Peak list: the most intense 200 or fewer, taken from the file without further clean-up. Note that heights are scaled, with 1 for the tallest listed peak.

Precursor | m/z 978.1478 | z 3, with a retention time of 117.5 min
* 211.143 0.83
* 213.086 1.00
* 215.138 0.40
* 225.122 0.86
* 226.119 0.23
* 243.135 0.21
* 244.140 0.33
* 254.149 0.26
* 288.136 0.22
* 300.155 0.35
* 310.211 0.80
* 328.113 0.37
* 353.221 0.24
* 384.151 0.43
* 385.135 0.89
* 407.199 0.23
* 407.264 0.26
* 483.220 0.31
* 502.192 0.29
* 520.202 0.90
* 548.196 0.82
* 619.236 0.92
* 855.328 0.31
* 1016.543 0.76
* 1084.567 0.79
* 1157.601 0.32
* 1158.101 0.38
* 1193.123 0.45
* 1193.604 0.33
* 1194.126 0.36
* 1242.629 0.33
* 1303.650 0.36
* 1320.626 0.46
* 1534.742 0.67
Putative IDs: {"DPDGYAFELIQRPSTPEPLC[+57.0215]QVMLR": "90%"}
Modifications: carbamidomethylation on C20 | Molecular formula: C129H202N34O40S2 | Calculated mass: 2931.4259 Da | Cleavages seen: 7 of 24 | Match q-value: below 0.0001 | From protein: Lactoylglutathione lyase (GLYI-21, I1MFH9) | Taxon: Glycine max | Neutral mass: 2931.422 Da | Stretches of unproven order: D1-P2, F7-T15, P16-E17, P18-R25
Labelled peaks: 213.086 is b2, 328.113 is b3, 385.135 is b4, 520.202 is a5, 548.196 is b5, 619.236 is b6, 1016.543 is y8, 1157.601 is y19^2, 1158.101 is y19^2 13C, 1193.123 is y20^2, 1242.629 is y10

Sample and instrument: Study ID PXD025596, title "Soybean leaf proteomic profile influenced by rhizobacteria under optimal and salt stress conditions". Biological source: Glycine max. Conditions of this sample: material: leaf; setting: growth chamber, vermiculite; time: 28 days after planting. Digestion protease: trypsin. MS instrument: Q Exactive HF.